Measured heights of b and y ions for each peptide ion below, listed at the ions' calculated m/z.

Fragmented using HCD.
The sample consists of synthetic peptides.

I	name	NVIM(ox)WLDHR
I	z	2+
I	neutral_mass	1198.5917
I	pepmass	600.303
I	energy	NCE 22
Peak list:
peak 175.119 9.0 [y1]
peak 214.119 50.0 [b2]
peak 312.178 42.0 [y2]
peak 327.203 25.0 [b3]
peak 427.205 19.0 [y3]
peak 437.205 9.0 [y6^2]
peak 474.238 16.0 [b4]
peak 493.747 100.0 [y7^2]
peak 540.289 15.0 [y4]
peak 543.282 15.0 [y8^2]
peak 660.317 8.0 [b5]
peak 726.368 30.0 [y5]
peak 773.401 6.0 [b6]
peak 873.404 46.0 [y6]
peak 888.428 10.0 [b7]
peak 986.488 48.0 [y7]
peak 1025.487 5.0 [b8]

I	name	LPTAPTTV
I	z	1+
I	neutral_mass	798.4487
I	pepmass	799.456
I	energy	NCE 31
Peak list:
peak 211.144 13.0 [b2]
peak 219.134 20.0 [y2]
peak 312.192 20.0 [b3]
peak 320.182 7.0 [y3]
peak 383.229 34.0 [b4]
peak 417.234 100.0 [y4]
peak 480.282 3.0 [b5]
peak 488.271 22.0 [y5]
peak 581.329 8.0 [b6]
peak 682.377 5.0 [b7]
peak 686.372 20.0 [y7]

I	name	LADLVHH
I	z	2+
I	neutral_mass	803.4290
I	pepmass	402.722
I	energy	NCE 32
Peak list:
peak 156.077 100.0 [y1]
peak 185.128 47.0 [b2]
peak 253.148 4.0 [y4^2]
peak 293.136 79.0 [y2]
peak 300.155 46.0 [b3]
peak 310.661 4.0 [y5^2]
peak 346.180 4.0 [y6^2]
peak 392.204 35.0 [y3]
peak 413.239 3.0 [b4]
peak 505.288 32.0 [y4]
peak 620.315 75.0 [y5]
peak 691.352 71.0 [y6]